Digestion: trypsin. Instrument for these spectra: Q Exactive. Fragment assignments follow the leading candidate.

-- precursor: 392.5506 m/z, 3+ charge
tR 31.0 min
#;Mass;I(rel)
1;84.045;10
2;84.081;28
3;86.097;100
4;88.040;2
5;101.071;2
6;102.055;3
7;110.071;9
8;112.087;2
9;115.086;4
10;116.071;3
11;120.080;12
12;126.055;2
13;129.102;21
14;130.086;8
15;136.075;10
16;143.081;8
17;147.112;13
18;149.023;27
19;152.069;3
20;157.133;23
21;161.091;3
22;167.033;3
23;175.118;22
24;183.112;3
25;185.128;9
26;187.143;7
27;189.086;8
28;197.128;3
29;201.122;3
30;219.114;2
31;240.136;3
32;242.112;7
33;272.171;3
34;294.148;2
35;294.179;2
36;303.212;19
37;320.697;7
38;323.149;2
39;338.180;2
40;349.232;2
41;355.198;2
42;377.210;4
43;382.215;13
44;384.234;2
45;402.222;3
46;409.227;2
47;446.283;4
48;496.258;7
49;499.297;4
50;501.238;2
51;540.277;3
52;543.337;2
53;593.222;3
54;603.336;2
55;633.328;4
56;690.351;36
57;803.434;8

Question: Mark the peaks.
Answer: 175.12: y(1) +R, 303.21: y(2) +K, 633.33: y(5) +SQD, 690.35: y(6) +G, 803.43: y(7) +I, 402.22: y(7)(2+), 496.26: y(9)(2+) +ST, 185.13: b(2) +LA, 355.20: b(4)-18, 157.13: a(2), 161.09: internal ST-28, 189.09: internal ST, 84.05: imm. Q-17, 84.08: imm. K-17, 86.10: imm. L/I, 88.04: imm. D, 101.07: imm. Q, 112.09: imm. R-17

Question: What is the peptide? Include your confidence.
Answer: LASTIGSQDKR (prob. 0.99)

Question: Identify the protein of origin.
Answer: GTP-binding protein RHB1 (RHB1, P25378), residues 152 to 162.

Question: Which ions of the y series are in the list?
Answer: y1, y2, y5, y6, y7 and y9.

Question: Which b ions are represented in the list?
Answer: b2.